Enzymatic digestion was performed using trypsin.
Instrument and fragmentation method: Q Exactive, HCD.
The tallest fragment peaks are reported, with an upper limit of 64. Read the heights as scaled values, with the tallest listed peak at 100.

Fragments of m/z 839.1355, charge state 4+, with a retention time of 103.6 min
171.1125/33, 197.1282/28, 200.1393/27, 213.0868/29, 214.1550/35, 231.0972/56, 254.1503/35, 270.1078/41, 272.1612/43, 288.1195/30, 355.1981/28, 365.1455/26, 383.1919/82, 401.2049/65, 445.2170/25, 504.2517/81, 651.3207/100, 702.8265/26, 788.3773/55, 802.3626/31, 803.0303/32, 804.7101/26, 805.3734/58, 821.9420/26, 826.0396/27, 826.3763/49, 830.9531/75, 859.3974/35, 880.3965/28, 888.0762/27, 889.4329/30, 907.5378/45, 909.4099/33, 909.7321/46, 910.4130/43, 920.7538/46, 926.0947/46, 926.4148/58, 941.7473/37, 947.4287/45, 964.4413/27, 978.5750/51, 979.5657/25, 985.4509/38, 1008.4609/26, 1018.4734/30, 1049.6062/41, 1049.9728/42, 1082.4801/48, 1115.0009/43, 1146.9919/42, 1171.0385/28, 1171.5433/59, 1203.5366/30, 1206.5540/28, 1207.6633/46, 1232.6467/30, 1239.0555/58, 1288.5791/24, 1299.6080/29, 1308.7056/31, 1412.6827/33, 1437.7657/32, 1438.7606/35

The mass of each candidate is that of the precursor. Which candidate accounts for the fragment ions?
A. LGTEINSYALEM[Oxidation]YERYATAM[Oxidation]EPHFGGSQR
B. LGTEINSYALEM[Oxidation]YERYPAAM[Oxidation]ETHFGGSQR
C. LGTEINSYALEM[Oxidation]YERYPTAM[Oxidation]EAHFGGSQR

Candidate B, LGTEINSYALEM[Oxidation]YERYPAAM[Oxidation]ETHFGGSQR.

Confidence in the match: 98%
Peak identities:
171.1125 → b2
254.1503 → b3-18
270.1078 → internal GTE-18
272.1612 → b3
288.1195 → internal GTE
365.1455 → internal NSY
383.1919 → b4-18
401.2049 → b4
445.2170 → y8^2
504.2517 → y5
651.3207 → y6
702.8265 → y13^2
788.3773 → y7
802.3626 → y20^3
826.0396 → y21^3
826.3763 → y21^3 M+1
880.3965 → y22^3
889.4329 → y8
909.4099 → y23^3
947.4287 → y24^3
1008.4609 → y17^2
1018.4734 → y9